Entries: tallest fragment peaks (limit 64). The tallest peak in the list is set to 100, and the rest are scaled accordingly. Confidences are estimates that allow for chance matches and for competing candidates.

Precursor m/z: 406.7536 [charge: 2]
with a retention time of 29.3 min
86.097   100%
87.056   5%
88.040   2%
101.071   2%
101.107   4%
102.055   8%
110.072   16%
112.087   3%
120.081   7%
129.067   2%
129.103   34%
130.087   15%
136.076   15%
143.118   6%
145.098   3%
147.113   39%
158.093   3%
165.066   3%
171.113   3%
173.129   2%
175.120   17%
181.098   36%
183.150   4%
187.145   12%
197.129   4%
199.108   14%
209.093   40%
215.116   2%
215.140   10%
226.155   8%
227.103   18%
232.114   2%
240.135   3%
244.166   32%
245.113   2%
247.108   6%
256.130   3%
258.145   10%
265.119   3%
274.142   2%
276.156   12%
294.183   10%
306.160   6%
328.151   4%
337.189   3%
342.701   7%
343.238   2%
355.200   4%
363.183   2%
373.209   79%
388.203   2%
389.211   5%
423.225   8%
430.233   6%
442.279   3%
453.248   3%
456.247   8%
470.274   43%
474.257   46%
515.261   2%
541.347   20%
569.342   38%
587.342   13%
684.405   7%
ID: RLAEVPK
Conf.: favoured
Measured neutral mass: 811.493 Da
Annotated peaks:
  86.097 Imm-L/I
  470.274 b4
  147.113 y1
  569.342 b5
  129.103 y1-18
  244.166 y2
  541.347 a5
  130.087 y1-17
  226.155 y2-18
  102.055 Imm-E
  101.107 Imm-K
  442.279 a4
  112.087 Imm-R-17
  453.248 b4-17
  343.238 y3

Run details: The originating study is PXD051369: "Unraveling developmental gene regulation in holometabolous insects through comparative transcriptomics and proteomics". Sampled organism(s): Bombyx mori. Recorded for this sample: material: whole animal; time: pupa, day 3 post-pupation; stage: pupa. For digestion, trypsin was used. The spectra come from Orbitrap Exploris 480, and fragmentation was by HCD.